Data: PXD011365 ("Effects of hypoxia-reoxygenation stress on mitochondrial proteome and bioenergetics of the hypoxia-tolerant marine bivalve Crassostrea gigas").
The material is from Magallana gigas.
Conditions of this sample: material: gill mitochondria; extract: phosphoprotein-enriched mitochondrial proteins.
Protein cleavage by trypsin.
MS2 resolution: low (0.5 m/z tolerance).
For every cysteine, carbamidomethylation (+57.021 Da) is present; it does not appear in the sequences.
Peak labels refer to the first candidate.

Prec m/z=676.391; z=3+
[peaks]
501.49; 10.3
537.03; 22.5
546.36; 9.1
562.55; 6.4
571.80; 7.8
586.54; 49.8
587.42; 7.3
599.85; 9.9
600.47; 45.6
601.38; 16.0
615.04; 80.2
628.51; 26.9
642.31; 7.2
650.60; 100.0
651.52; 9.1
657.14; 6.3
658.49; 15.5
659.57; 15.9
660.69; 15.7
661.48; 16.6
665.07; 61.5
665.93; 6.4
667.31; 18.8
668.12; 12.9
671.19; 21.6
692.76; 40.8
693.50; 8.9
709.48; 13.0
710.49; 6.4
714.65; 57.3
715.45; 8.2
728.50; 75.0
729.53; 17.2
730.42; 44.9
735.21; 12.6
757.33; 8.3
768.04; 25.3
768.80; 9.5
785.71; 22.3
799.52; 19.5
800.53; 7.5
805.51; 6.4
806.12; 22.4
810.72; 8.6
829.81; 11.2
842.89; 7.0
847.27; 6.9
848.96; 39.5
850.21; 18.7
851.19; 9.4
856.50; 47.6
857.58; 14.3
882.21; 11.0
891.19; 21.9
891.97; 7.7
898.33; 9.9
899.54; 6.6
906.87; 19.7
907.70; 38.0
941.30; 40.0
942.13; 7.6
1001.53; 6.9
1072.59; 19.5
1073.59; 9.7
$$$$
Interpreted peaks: 650.60: b(13)^2+; 615.04: b(12)^2+; 728.50: y(8); 714.65: b(15)^2+; 586.54: b(11)^2+; 856.50: y(10); 600.47: y(6); 941.30: b(20)^2+; 537.03: b(10)^2+; 799.52: y(9); 1072.59: b(10); 729.53: y(8) isotope; 601.38: y(6) isotope; 857.58: y(10) isotope; 1073.59: b(10) isotope; 1001.53: b(9)
Candidate: LVQIEYALAAVGAGAPSVGIK
Confidence in the match: highly likely
Formula: C93H155N23O27
Monoisotopic mass: 2026.1463 Da
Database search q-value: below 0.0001